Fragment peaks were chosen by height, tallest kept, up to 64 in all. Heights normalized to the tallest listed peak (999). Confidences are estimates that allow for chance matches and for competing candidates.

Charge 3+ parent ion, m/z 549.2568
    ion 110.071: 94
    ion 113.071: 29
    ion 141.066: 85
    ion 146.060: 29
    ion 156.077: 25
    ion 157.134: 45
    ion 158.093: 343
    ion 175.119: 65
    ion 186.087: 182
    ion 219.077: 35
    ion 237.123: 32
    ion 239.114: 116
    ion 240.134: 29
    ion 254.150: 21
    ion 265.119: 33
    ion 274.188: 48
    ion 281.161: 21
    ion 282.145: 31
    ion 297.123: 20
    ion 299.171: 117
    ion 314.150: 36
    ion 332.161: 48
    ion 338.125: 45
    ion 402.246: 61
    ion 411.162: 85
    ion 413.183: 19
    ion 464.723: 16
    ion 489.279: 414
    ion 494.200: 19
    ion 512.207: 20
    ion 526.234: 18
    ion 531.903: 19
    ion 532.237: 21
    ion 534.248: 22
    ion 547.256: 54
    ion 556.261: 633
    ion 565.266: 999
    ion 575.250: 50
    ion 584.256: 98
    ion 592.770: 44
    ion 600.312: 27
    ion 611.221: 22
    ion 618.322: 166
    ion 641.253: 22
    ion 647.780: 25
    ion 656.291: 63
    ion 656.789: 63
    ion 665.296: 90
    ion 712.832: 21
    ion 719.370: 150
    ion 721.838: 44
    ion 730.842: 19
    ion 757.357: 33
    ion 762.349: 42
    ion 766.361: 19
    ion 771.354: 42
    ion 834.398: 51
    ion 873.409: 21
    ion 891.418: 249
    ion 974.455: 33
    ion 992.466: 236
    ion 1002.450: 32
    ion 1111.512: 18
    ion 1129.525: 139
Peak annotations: 175.119 is y1 +R, 274.188 is y2 +V, 402.246 is y3 +Q, 489.279 is y4 +S, 618.322 is y5 +E, 719.370 is y6 +T, 834.398 is y7 +D, 891.418 is y8 +G, 992.466 is y9 +T, 1129.525 is y10 +H, 565.266 is y10^2+, 730.842 is y12^2+ +LW(+31.99), 766.361 is y13^2+ +A, 186.087 is b2 +NA, 299.171 is b3 +L, 600.312 is y5-H2O, 873.409 is y8-H2O, 974.455 is y9-H2O, 1111.512 is y10-H2O, 556.261 is y10-H2O^2+, 665.296 is y11-H2O^2+, 721.838 is y12-H2O^2+, 757.357 is y13-H2O^2+, 281.161 is b3-H2O, 282.145 is b3-NH3, 158.093 is a2, 239.114 is internal HT, 332.161 is internal LW(+31.99), 411.162 is internal HTGD, 110.071 is imm H
Top candidate: NALW(+31.99)HTGDTESQVR
Probability correct: 90%
Modified residues: dioxidation on W4
Formula: C68H104N22O26
Monoisotopic mass: 1644.7492 Da
Precursor error: -0.4 ppm
Intensity explained: 79%
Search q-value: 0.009
Source protein: Cartilage oligomeric matrix protein (COMP, P49747)
Residues: 652-665
Protein's organism: Homo sapiens
Precursor neutral mass: 1644.749 Da

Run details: Derived from Homo sapiens. Spatial proteomics of human lumbar intervertebral discs from a young and an aged cadaver, sampling 11 locations (outer and inner annulus fibrosus, nucleus pulposus and transition zone) across three disc levels to build a reference proteome and describe age-related changes. The sample: material: intervertebral disc; extract: 4M guanidine hydrochloride extract, tryptic peptides; fraction: high pH reversed-phase fraction 2. Cleaved with trypsin. Acquisition: HCD on Orbitrap Fusion Lumos.